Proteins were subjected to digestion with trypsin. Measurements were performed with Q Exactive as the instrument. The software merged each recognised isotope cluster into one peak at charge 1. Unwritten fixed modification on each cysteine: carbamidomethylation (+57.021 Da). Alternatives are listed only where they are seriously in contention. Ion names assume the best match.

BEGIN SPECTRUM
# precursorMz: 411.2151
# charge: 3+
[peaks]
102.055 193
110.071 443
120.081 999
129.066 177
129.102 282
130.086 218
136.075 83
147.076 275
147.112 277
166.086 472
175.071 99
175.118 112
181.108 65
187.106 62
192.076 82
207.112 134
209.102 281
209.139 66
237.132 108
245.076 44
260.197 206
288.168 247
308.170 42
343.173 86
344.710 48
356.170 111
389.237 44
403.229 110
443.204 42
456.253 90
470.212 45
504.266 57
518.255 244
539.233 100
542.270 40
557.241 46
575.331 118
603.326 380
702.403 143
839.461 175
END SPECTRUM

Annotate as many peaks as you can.
| m/z | ion |
|---|---|
| 147.11 | y1 +K |
| 260.20 | y2 +L |
| 389.24 | y3 +E |
| 504.27 | y4 +D |
| 702.40 | y6 +VV |
| 839.46 | y7 +H |
| 175.07 | b2 +SS |
| 129.10 | y1-H2O |
| 130.09 | y1-NH3 |
| 147.08 | a2 |
| 181.11 | internal AH-CO |
| 209.10 | internal AH |
| 209.14 | internal HV-CO |
| 237.13 | internal HV |
| 245.08 | internal DE |
| 308.17 | internal AHV |
| 356.17 | internal FAH |
| 443.20 | internal SFAH |
| 102.06 | imm E |
| 110.07 | imm H |
| 120.08 | imm F |

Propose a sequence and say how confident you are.
SSFAHVVDELK
Probability correct: 0.99